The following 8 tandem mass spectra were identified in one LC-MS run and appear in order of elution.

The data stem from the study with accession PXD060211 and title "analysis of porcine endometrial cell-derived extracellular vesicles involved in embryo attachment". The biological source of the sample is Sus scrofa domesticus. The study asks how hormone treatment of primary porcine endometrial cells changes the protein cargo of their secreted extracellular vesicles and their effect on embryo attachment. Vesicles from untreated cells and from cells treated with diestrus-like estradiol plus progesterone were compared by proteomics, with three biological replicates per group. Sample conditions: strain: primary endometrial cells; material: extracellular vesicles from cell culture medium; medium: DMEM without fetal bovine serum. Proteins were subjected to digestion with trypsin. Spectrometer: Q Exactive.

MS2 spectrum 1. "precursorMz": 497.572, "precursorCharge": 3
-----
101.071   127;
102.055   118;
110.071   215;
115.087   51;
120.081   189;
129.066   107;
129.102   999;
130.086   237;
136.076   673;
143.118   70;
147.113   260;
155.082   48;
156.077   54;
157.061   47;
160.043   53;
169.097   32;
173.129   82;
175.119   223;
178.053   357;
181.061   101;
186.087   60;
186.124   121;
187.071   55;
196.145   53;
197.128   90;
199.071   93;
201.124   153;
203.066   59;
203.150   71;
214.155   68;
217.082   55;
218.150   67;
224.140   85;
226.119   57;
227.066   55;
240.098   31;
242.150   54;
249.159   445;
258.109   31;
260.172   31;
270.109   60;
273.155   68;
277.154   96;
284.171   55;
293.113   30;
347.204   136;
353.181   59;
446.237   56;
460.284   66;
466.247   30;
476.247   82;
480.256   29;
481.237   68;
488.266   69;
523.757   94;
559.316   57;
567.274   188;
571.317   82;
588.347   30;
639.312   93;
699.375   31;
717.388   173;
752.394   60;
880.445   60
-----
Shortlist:
  EDLSDEDKLNNAK (confidence 0.99)
Mods: none
Matched intensity: 31%
Fragment assignments:
-----
101.071   127 "unknown";
102.055   118 "a1";
110.071   215 "unknown";
115.087   51 "unknown";
120.081   189 "unknown";
129.066   107 "unknown";
129.102   999 "y1-H2O";
130.086   237 "y1-NH3";
136.076   673 "unknown";
143.118   70 "unknown";
147.113   260 "y1";
155.082   48 "unknown";
156.077   54 "unknown";
157.061   47 "unknown";
160.043   53 "unknown";
169.097   32 "unknown";
173.129   82 "unknown";
175.119   223 "unknown";
178.053   357 "unknown";
181.061   101 "unknown";
186.087   60 "unknown";
186.124   121 "unknown";
187.071   55 "unknown";
196.145   53 "unknown";
197.128   90 "unknown";
199.071   93 "unknown";
201.124   153 "y2-NH3";
203.066   59 "unknown";
203.150   71 "unknown";
214.155   68 "unknown";
217.082   55 "a2";
218.150   67 "y2";
224.140   85 "unknown";
226.119   57 "unknown";
227.066   55 "b2-H2O";
240.098   31 "unknown";
242.150   54 "unknown";
249.159   445 "unknown";
258.109   31 "unknown";
260.172   31 "unknown";
270.109   60 "unknown";
273.155   68 "unknown";
277.154   96 "unknown";
284.171   55 "unknown";
293.113   30 "unknown";
347.204   136 "unknown";
353.181   59 "unknown";
446.237   56 "y4";
460.284   66 "unknown";
466.247   30 "y8++";
476.247   82 "unknown";
480.256   29 "unknown";
481.237   68 "unknown";
488.266   69 "unknown";
523.757   94 "y9++";
559.316   57 "y5";
567.274   188 "y10++";
571.317   82 "unknown";
588.347   30 "unknown";
639.312   93 "unknown";
699.375   31 "unknown";
717.388   173 "unknown";
752.394   60 "unknown";
880.445   60 "unknown"
-----

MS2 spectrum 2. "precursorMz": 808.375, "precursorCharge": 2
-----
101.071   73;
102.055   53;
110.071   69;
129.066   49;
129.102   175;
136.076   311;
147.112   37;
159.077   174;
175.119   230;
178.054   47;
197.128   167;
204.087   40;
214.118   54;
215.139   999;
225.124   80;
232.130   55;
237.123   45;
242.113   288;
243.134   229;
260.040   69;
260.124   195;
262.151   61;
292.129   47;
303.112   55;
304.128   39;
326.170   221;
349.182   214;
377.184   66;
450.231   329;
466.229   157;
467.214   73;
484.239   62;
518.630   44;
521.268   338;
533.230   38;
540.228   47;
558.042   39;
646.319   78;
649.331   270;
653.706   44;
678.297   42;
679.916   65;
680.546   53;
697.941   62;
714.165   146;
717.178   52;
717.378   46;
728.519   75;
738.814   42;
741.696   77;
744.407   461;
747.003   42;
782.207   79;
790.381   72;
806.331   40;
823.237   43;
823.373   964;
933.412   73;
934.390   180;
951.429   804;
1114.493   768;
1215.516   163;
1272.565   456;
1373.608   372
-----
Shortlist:
  EITGTYQC[+71.0371]QATSSR (confidence 0.90)
Fragment assignments:
-----
101.071   73 "immonium Q";
102.055   53 "a1";
110.071   69 "unknown";
129.066   49 "unknown";
129.102   175 "unknown";
136.076   311 "immonium Y";
147.112   37 "unknown";
159.077   174 "TG internal";
175.119   230 "y1";
178.054   47 "unknown";
197.128   167 "unknown";
204.087   40 "unknown";
214.118   54 "unknown";
215.139   999 "a2";
225.124   80 "b2-H2O";
232.130   55 "unknown";
237.123   45 "unknown";
242.113   288 "TGT-H2O internal";
243.134   229 "b2";
260.040   69 "unknown";
260.124   195 "TGT internal";
262.151   61 "y2";
292.129   47 "YQ internal";
303.112   55 "QC[+71.0371] internal";
304.128   39 "unknown";
326.170   221 "b3-H2O";
349.182   214 "y3";
377.184   66 "unknown";
450.231   329 "y4";
466.229   157 "unknown";
467.214   73 "y8-H2O++";
484.239   62 "b5-H2O";
518.630   44 "unknown";
521.268   338 "y5";
533.230   38 "unknown";
540.228   47 "unknown";
558.042   39 "unknown";
646.319   78 "unknown";
649.331   270 "y6";
653.706   44 "unknown";
678.297   42 "unknown";
679.916   65 "unknown";
680.546   53 "unknown";
697.941   62 "unknown";
714.165   146 "unknown";
717.178   52 "unknown";
717.378   46 "unknown";
728.519   75 "unknown";
738.814   42 "unknown";
741.696   77 "unknown";
744.407   461 "unknown";
747.003   42 "unknown";
782.207   79 "unknown";
790.381   72 "unknown";
806.331   40 "unknown";
823.237   43 "unknown";
823.373   964 "y7";
933.412   73 "unknown";
934.390   180 "unknown";
951.429   804 "y8";
1114.493   768 "y9";
1215.516   163 "unknown";
1272.565   456 "y11";
1373.608   372 "y12"
-----

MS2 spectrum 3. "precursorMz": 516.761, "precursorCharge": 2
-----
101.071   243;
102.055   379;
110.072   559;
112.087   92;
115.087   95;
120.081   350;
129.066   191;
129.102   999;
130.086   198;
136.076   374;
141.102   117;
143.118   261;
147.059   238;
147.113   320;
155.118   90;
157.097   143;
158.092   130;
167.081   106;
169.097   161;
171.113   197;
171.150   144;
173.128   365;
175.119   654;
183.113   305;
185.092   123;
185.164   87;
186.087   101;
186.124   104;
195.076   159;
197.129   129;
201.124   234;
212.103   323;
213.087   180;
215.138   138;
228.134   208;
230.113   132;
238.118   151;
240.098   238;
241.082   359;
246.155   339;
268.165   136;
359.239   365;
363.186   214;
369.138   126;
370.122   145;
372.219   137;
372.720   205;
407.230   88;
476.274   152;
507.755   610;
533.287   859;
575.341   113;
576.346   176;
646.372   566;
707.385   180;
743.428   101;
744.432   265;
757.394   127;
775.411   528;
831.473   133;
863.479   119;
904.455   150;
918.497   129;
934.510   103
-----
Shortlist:
  QEELC[+71.0371]LAR (confidence 0.90)
Fragment assignments:
-----
101.071   243 "a1";
102.055   379 "immonium E";
110.072   559 "unknown";
112.087   92 "immonium R-NH3";
115.087   95 "unknown";
120.081   350 "unknown";
129.066   191 "unknown";
129.102   999 "unknown";
130.086   198 "unknown";
136.076   374 "unknown";
141.102   117 "unknown";
143.118   261 "unknown";
147.059   238 "unknown";
147.113   320 "unknown";
155.118   90 "unknown";
157.097   143 "unknown";
158.092   130 "y1-NH3";
167.081   106 "unknown";
169.097   161 "unknown";
171.113   197 "unknown";
171.150   144 "unknown";
173.128   365 "unknown";
175.119   654 "y1";
183.113   305 "unknown";
185.092   123 "unknown";
185.164   87 "unknown";
186.087   101 "unknown";
186.124   104 "unknown";
195.076   159 "unknown";
197.129   129 "unknown";
201.124   234 "unknown";
212.103   323 "unknown";
213.087   180 "unknown";
215.138   138 "unknown";
228.134   208 "unknown";
230.113   132 "a2";
238.118   151 "unknown";
240.098   238 "b2-H2O";
241.082   359 "b2-NH3";
246.155   339 "y2";
268.165   136 "unknown";
359.239   365 "y3";
363.186   214 "unknown";
369.138   126 "b3-H2O";
370.122   145 "b3-NH3";
372.219   137 "unknown";
372.720   205 "unknown";
407.230   88 "unknown";
476.274   152 "unknown";
507.755   610 "p-H2O++";
533.287   859 "y4";
575.341   113 "unknown";
576.346   176 "unknown";
646.372   566 "y5";
707.385   180 "unknown";
743.428   101 "unknown";
744.432   265 "unknown";
757.394   127 "y6-H2O";
775.411   528 "y6";
831.473   133 "unknown";
863.479   119 "unknown";
904.455   150 "y7";
918.497   129 "unknown";
934.510   103 "unknown"
-----
Likely co-fragmented peptide: LSSPAVITDK, 2+, precursor 515.79. Ions: y1 (147.113); b2 (201.124); y3 (363.186); y4 (476.274); y5 (575.341); y7 (743.428)

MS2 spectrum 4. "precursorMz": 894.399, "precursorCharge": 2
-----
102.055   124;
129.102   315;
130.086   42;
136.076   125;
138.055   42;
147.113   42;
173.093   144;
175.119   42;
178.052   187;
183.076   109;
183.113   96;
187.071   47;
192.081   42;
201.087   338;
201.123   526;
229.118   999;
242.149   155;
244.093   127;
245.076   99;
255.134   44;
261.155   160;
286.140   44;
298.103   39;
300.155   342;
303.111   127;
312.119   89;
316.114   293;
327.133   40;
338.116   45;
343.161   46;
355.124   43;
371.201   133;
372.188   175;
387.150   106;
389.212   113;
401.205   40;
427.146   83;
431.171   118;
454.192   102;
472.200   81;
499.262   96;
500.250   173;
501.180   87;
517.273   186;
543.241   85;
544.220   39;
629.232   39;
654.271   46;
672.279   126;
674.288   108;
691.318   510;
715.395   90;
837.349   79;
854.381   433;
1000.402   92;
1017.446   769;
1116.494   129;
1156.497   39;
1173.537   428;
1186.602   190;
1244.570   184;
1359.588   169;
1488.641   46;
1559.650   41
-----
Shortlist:
  VEAEDAGVYYC[+71.0371]QQNK (confidence 0.90)
Fragment assignments:
-----
102.055   124 "immonium E";
129.102   315 "y1-H2O";
130.086   42 "y1-NH3";
136.076   125 "immonium Y";
138.055   42 "unknown";
147.113   42 "y1";
173.093   144 "EA-CO internal";
175.119   42 "unknown";
178.052   187 "unknown";
183.076   109 "EA-H2O internal";
183.113   96 "unknown";
187.071   47 "DA internal";
192.081   42 "unknown";
201.087   338 "EA internal";
201.123   526 "a2";
229.118   999 "b2";
242.149   155 "unknown";
244.093   127 "DAG internal";
245.076   99 "ED internal";
255.134   44 "unknown";
261.155   160 "y2";
286.140   44 "unknown";
298.103   39 "AED-H2O internal";
300.155   342 "b3";
303.111   127 "C[+71.0371]Q internal";
312.119   89 "unknown";
316.114   293 "AED internal";
327.133   40 "YY internal";
338.116   45 "YC[+71.0371] internal";
343.161   46 "DAGV internal";
355.124   43 "unknown";
371.201   133 "y3-H2O";
372.188   175 "y3-NH3";
387.150   106 "AEDA internal";
389.212   113 "y3";
401.205   40 "unknown";
427.146   83 "unknown";
431.171   118 "C[+71.0371]QQ internal";
454.192   102 "unknown";
472.200   81 "unknown";
499.262   96 "y4-H2O";
500.250   173 "y4-NH3";
501.180   87 "YYC[+71.0371] internal";
517.273   186 "y4";
543.241   85 "unknown";
544.220   39 "b5";
629.232   39 "unknown";
654.271   46 "b7-H2O";
672.279   126 "b7";
674.288   108 "y5-NH3";
691.318   510 "y5";
715.395   90 "unknown";
837.349   79 "y6-NH3";
854.381   433 "y6";
1000.402   92 "unknown";
1017.446   769 "y7";
1116.494   129 "unknown";
1156.497   39 "y9-NH3";
1173.537   428 "y9";
1186.602   190 "unknown";
1244.570   184 "y10";
1359.588   169 "y11";
1488.641   46 "y12";
1559.650   41 "unknown"
-----

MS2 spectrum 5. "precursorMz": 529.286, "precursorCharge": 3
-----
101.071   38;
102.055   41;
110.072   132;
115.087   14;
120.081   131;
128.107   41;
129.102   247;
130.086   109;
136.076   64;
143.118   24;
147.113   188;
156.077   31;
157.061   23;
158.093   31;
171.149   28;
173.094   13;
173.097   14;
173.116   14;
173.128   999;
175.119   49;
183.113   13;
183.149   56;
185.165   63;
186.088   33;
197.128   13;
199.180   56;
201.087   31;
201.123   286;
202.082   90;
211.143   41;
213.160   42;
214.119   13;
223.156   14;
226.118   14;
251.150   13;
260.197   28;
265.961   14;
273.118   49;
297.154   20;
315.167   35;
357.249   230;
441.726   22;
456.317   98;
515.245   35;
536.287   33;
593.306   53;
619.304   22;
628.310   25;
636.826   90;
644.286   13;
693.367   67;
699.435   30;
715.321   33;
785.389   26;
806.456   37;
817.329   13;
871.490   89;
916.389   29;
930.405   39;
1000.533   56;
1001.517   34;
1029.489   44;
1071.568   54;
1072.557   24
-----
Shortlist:
  SLLSNAEGDKDVPIK (confidence 0.99)
Mods: none
Matched intensity: 72%
Fragment assignments:
-----
101.071   38 "unknown";
102.055   41 "immonium E";
110.072   132 "unknown";
115.087   14 "unknown";
120.081   131 "unknown";
128.107   41 "unknown";
129.102   247 "y1-H2O";
130.086   109 "y1-NH3";
136.076   64 "unknown";
143.118   24 "unknown";
147.113   188 "y1";
156.077   31 "unknown";
157.061   23 "unknown";
158.093   31 "NA-CO internal";
171.149   28 "unknown";
173.094   13 "AE-CO internal";
173.097   14 "unknown";
173.116   14 "unknown";
173.128   999 "a2";
175.119   49 "unknown";
183.113   13 "b2-H2O";
183.149   56 "PI-CO internal";
185.165   63 "unknown";
186.088   33 "NA internal";
197.128   13 "VP internal";
199.180   56 "unknown";
201.087   31 "AE internal";
201.123   286 "b2";
202.082   90 "SN internal";
211.143   41 "PI internal";
213.160   42 "unknown";
214.119   13 "unknown";
223.156   14 "unknown";
226.118   14 "unknown";
251.150   13 "unknown";
260.197   28 "y2";
265.961   14 "unknown";
273.118   49 "SNA internal";
297.154   20 "LSN-H2O internal";
315.167   35 "LSN internal";
357.249   230 "y3";
441.726   22 "unknown";
456.317   98 "y4";
515.245   35 "unknown";
536.287   33 "y10++";
593.306   53 "y11++";
619.304   22 "unknown";
628.310   25 "y12-NH3++";
636.826   90 "y12++";
644.286   13 "unknown";
693.367   67 "y13++";
699.435   30 "y6";
715.321   33 "unknown";
785.389   26 "unknown";
806.456   37 "unknown";
817.329   13 "unknown";
871.490   89 "y8";
916.389   29 "unknown";
930.405   39 "unknown";
1000.533   56 "y9";
1001.517   34 "unknown";
1029.489   44 "unknown";
1071.568   54 "y10";
1072.557   24 "unknown"
-----

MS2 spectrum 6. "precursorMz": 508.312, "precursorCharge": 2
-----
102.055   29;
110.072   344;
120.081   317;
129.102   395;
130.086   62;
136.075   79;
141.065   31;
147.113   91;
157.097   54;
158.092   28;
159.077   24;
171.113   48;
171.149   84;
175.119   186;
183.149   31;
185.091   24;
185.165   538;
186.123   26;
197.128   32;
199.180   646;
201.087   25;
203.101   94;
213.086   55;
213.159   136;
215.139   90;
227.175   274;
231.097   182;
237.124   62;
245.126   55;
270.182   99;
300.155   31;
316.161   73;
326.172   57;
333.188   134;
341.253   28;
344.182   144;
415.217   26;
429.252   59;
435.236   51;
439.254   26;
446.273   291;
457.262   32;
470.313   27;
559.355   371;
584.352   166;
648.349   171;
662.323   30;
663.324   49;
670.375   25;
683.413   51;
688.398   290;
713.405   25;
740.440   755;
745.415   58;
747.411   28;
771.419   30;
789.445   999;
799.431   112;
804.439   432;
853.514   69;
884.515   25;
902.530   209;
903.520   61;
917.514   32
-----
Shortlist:
  ILTEIIASR (confidence 0.99)
Mods: none
Matched intensity: 48%
Fragment assignments:
-----
102.055   29 "immonium E";
110.072   344 "unknown";
120.081   317 "unknown";
129.102   395 "unknown";
130.086   62 "unknown";
136.075   79 "unknown";
141.065   31 "AS-H2O internal";
147.113   91 "unknown";
157.097   54 "unknown";
158.092   28 "y1-NH3";
159.077   24 "AS internal";
171.113   48 "unknown";
171.149   84 "unknown";
175.119   186 "y1";
183.149   31 "unknown";
185.091   24 "unknown";
185.165   538 "unknown";
186.123   26 "unknown";
197.128   32 "LT-H2O internal";
199.180   646 "a2";
201.087   25 "unknown";
203.101   94 "TE-CO internal";
213.086   55 "TE-H2O internal";
213.159   136 "unknown";
215.139   90 "LT internal";
227.175   274 "b2";
231.097   182 "TE internal";
237.124   62 "unknown";
245.126   55 "y2-NH3";
270.182   99 "unknown";
300.155   31 "unknown";
316.161   73 "y3-NH3";
326.172   57 "LTE-H2O internal";
333.188   134 "y3";
341.253   28 "unknown";
344.182   144 "LTE internal";
415.217   26 "unknown";
429.252   59 "unknown";
435.236   51 "unknown";
439.254   26 "b4-H2O";
446.273   291 "y4";
457.262   32 "b4";
470.313   27 "unknown";
559.355   371 "y5";
584.352   166 "unknown";
648.349   171 "unknown";
662.323   30 "unknown";
663.324   49 "unknown";
670.375   25 "unknown";
683.413   51 "unknown";
688.398   290 "y6";
713.405   25 "unknown";
740.440   755 "unknown";
745.415   58 "unknown";
747.411   28 "unknown";
771.419   30 "unknown";
789.445   999 "y7";
799.431   112 "unknown";
804.439   432 "unknown";
853.514   69 "unknown";
884.515   25 "y8-H2O";
902.530   209 "y8";
903.520   61 "unknown";
917.514   32 "unknown"
-----

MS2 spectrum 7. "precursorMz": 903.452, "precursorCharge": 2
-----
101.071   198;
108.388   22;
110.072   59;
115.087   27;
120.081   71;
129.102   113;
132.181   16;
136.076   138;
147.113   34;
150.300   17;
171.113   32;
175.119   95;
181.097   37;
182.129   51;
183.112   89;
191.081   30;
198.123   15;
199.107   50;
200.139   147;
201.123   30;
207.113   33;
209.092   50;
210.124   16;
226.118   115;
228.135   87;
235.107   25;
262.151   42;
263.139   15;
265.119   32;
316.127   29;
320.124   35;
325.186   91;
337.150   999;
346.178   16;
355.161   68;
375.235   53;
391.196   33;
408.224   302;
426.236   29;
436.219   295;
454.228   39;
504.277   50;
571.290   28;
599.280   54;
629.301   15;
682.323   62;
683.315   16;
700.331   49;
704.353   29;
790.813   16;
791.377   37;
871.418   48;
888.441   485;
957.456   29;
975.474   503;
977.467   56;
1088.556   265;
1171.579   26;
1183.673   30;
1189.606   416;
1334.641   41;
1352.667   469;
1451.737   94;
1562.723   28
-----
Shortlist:
  EPQVYTLSPSAEELSR (confidence 0.99)
Mods: none
Matched intensity: 80%
Fragment assignments:
-----
101.071   198 "immonium Q";
108.388   22 "unknown";
110.072   59 "unknown";
115.087   27 "unknown";
120.081   71 "unknown";
129.102   113 "unknown";
132.181   16 "unknown";
136.076   138 "immonium Y";
147.113   34 "unknown";
150.300   17 "unknown";
171.113   32 "unknown";
175.119   95 "y1";
181.097   37 "unknown";
182.129   51 "unknown";
183.112   89 "LS-H2O internal";
191.081   30 "unknown";
198.123   15 "PQ-CO internal";
199.107   50 "a2";
200.139   147 "QV-CO internal";
201.123   30 "LS internal";
207.113   33 "unknown";
209.092   50 "b2-H2O";
210.124   16 "unknown";
226.118   115 "PQ internal";
228.135   87 "QV internal";
235.107   25 "unknown";
262.151   42 "y2";
263.139   15 "VY internal";
265.119   32 "YT internal";
316.127   29 "unknown";
320.124   35 "unknown";
325.186   91 "PQV internal";
337.150   999 "b3-H2O";
346.178   16 "unknown";
355.161   68 "b3";
375.235   53 "y3";
391.196   33 "QVY internal";
408.224   302 "unknown";
426.236   29 "a4";
436.219   295 "b4-H2O";
454.228   39 "b4";
504.277   50 "y4";
571.290   28 "unknown";
599.280   54 "b5-H2O";
629.301   15 "unknown";
682.323   62 "unknown";
683.315   16 "unknown";
700.331   49 "b6-H2O";
704.353   29 "y6";
790.813   16 "unknown";
791.377   37 "unknown";
871.418   48 "y8-NH3";
888.441   485 "y8";
957.456   29 "y9-H2O";
975.474   503 "y9";
977.467   56 "unknown";
1088.556   265 "y10";
1171.579   26 "unknown";
1183.673   30 "unknown";
1189.606   416 "y11";
1334.641   41 "unknown";
1352.667   469 "y12";
1451.737   94 "y13";
1562.723   28 "unknown"
-----

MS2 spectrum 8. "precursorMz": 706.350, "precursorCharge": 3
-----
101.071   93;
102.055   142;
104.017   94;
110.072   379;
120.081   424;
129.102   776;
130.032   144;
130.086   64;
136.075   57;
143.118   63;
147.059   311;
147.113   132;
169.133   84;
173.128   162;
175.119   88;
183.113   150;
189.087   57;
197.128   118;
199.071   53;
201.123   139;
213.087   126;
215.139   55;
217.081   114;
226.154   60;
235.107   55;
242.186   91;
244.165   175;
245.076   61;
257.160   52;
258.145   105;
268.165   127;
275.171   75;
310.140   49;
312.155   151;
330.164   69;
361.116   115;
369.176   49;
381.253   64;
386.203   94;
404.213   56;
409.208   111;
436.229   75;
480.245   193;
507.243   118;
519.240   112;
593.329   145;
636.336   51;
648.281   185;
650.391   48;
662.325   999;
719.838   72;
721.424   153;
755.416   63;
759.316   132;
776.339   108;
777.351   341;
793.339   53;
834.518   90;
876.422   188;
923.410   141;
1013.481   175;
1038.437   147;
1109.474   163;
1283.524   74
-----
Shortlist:
  LKPDPVALC[+71.0371]ADFQEDEQK (confidence 0.90)
Fragment assignments:
-----
101.071   93 "immonium Q";
102.055   142 "immonium E";
104.017   94 "unknown";
110.072   379 "unknown";
120.081   424 "immonium F";
129.102   776 "y1-H2O";
130.032   144 "unknown";
130.086   64 "y1-NH3";
136.075   57 "unknown";
143.118   63 "unknown";
147.059   311 "unknown";
147.113   132 "y1";
169.133   84 "unknown";
173.128   162 "unknown";
175.119   88 "unknown";
183.113   150 "unknown";
189.087   57 "unknown";
197.128   118 "unknown";
199.071   53 "unknown";
201.123   139 "unknown";
213.087   126 "unknown";
215.139   55 "unknown";
217.081   114 "unknown";
226.154   60 "unknown";
235.107   55 "unknown";
242.186   91 "b2";
244.165   175 "unknown";
245.076   61 "unknown";
257.160   52 "y2-H2O";
258.145   105 "y2-NH3";
268.165   127 "PVA internal";
275.171   75 "y2";
310.140   49 "PDP internal";
312.155   151 "DPV internal";
330.164   69 "unknown";
361.116   115 "C[+71.0371]AD internal";
369.176   49 "unknown";
381.253   64 "unknown";
386.203   94 "y3-H2O";
404.213   56 "y3";
409.208   111 "PDPV internal";
436.229   75 "unknown";
480.245   193 "PDPVA internal";
507.243   118 "unknown";
519.240   112 "y4";
593.329   145 "PDPVAL internal";
636.336   51 "unknown";
648.281   185 "y5";
650.391   48 "b6";
662.325   999 "unknown";
719.838   72 "unknown";
721.424   153 "b7";
755.416   63 "unknown";
759.316   132 "y6-NH3";
776.339   108 "y6";
777.351   341 "unknown";
793.339   53 "unknown";
834.518   90 "unknown";
876.422   188 "unknown";
923.410   141 "y7";
1013.481   175 "unknown";
1038.437   147 "y8";
1109.474   163 "y9";
1283.524   74 "y10"
-----